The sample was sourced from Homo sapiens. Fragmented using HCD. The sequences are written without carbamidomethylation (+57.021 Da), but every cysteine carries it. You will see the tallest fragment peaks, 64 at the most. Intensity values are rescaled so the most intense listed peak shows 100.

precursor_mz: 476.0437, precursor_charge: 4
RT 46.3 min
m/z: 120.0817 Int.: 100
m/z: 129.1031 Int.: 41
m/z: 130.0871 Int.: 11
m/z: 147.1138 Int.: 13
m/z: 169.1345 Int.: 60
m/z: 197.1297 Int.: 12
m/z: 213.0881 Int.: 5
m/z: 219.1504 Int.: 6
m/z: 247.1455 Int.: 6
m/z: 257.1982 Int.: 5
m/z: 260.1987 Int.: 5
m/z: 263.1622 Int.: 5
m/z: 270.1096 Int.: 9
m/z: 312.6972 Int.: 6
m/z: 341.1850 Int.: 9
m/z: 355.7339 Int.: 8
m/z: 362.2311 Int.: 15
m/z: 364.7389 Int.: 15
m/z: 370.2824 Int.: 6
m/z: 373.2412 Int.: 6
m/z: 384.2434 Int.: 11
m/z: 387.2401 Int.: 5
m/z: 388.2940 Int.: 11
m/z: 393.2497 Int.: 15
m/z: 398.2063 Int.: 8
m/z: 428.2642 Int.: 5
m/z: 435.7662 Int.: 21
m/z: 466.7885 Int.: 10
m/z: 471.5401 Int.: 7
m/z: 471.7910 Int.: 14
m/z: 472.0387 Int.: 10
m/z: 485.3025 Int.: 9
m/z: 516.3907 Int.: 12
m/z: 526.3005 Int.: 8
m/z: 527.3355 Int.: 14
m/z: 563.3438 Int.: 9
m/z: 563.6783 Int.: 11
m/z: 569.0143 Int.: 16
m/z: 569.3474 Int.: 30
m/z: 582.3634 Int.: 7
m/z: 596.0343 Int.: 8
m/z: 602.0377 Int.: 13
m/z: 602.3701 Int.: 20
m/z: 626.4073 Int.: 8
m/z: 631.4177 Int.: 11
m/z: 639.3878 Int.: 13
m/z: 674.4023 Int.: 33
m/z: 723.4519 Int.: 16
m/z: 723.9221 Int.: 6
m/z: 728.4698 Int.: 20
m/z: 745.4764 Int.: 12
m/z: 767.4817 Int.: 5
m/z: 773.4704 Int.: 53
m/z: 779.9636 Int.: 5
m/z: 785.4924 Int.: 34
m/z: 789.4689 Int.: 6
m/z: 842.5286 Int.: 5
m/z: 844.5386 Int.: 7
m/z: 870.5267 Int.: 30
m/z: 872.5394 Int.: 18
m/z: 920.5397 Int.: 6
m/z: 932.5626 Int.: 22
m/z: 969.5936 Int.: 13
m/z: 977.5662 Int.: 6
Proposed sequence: PVTARVVFVFGPDKKLK (99%)
Mods: none
Theoretical neutral mass: 1900.1298 Da
Error: +8.3 ppm
Protein match: Peroxiredoxin-6 (PRDX6, P30041)
Organism: Homo sapiens
Observed mass: 1900.146 Da
Fragment assignments: imm F (120.0817), y1-18 (129.1031), y1-17 (130.0871), y1 (147.1138), a2 (169.1345), b2 (197.1297), int(PD) (213.0881), int(VF-28) (219.1504), int(VF) (247.1455), int(KK) (257.1982), y2 (260.1987), b5^2+ (263.1622), int(GPD) (270.1096), b6^2+ (312.6972), int(PDK) (341.1850), y6-18^2+ (355.7339), b7^2+ (362.2311), y6^2+ (364.7389), y3-18 (370.2824), y7-18^2+ (384.2434), y3 (388.2940), y7^2+ (393.2497), int(GPDK) (398.2063), int(VTAR) (428.2642), b8^2+ (435.7662), y8^2+ (466.7885), prec-18^4+ (471.5401), prec-17^4+ (471.7910), prec-17^4+ isotope (472.0387), b9^2+ (485.3025), y4 (516.3907), y15^3+ (569.0143), y15^3+ isotope (569.3474), int(PDKKL) (582.3634), y16^3+ (602.0377), y16^3+ isotope (602.3701), y5 (631.4177), y11^2+ (639.3878), b7 (723.4519), y6 (728.4698), y7-18 (767.4817), y7 (785.4924), a8 (842.5286), b8 (870.5267), y8 (932.5626), b9 (969.5936)